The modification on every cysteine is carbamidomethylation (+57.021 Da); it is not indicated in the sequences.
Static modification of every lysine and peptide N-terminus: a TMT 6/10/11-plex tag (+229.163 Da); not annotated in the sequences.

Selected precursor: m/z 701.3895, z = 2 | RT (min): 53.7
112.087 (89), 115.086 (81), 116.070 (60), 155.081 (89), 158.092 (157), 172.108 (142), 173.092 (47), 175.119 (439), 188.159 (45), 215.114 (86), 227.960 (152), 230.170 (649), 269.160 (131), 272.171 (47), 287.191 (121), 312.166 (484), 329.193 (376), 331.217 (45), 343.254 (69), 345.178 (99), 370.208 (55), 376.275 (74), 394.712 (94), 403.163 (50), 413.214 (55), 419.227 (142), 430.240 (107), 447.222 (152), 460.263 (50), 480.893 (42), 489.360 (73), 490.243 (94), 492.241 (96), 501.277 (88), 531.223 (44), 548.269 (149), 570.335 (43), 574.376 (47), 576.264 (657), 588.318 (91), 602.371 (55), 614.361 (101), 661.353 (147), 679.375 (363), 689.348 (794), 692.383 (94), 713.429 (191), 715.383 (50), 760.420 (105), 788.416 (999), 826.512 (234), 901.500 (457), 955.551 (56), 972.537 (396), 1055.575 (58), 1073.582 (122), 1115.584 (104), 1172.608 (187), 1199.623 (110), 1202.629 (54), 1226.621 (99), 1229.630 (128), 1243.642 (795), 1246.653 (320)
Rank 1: GCEIVIATPGR (very strong, 99%)
Molecular formula: C57[13C]4H105N16[15N]O18S
Calculated monoisotopic mass: 1400.7649 Da
Precursor error: -0.3 ppm
Share of listed intensity explained: 67%
Backbone bonds with an ion: 9 of 10
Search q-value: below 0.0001
Neutral mass: 1400.764 Da
Residues the ladder does not order: P9-G10
Peak identities:
112.087 89 immonium R-NH3
115.086 81 ?
116.070 60 ?
155.081 89 int(PG)
158.092 157 y1-NH3
172.108 142 ?
173.092 47 int(AT)
175.119 439 y1
188.159 45 ?
215.114 86 y2-NH3
227.960 152 ?
230.170 649 intact tag
269.160 131 ?
272.171 47 ?
287.191 121 b1
312.166 484 y3-NH3
329.193 376 y3
331.217 45 ?
343.254 69 ?
345.178 99 ?
370.208 55 ?
376.275 74 ?
394.712 94 ?
403.163 50 int(CEI)
413.214 55 y4-NH3
419.227 142 a2
430.240 107 y4
447.222 152 b2
460.263 50 ?
480.893 42 ?
489.360 73 ?
490.243 94 ?
492.241 96 ?
501.277 88 y5
531.223 44 ?
548.269 149 a3
570.335 43 ?
574.376 47 ?
576.264 657 b3
588.318 91 ?
602.371 55 ?
614.361 101 y6
661.353 147 a4
679.375 363 ?
689.348 794 b4
692.383 94 precursor-H2O++
713.429 191 y7
715.383 50 ?
760.420 105 a5
788.416 999 b5
826.512 234 y8
901.500 457 b6
955.551 56 y9
972.537 396 b7
1055.575 58 b8-H2O
1073.582 122 b8
1115.584 104 y10
1172.608 187 ?
1199.623 110 ?
1202.629 54 ?
1226.621 99 ?
1229.630 128 ?
1243.642 795 ?
1246.653 320 ?

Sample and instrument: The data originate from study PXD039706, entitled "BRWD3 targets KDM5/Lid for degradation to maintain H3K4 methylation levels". The sample material stems from Drosophila melanogaster. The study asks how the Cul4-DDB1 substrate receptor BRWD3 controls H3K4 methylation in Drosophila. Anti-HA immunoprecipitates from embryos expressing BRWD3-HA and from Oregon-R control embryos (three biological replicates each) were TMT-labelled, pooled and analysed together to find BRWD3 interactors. Experimental condition: material: embryos; time: 18-24 h after egg laying; extract: anti-HA immunoprecipitation; mixed conditions: BRWD3-HA IP and Oregon-R control IP, 3 replicates each. Protease for the digest: trypsin. The fragmentation method was HCD, and the measurements were made on Orbitrap Fusion.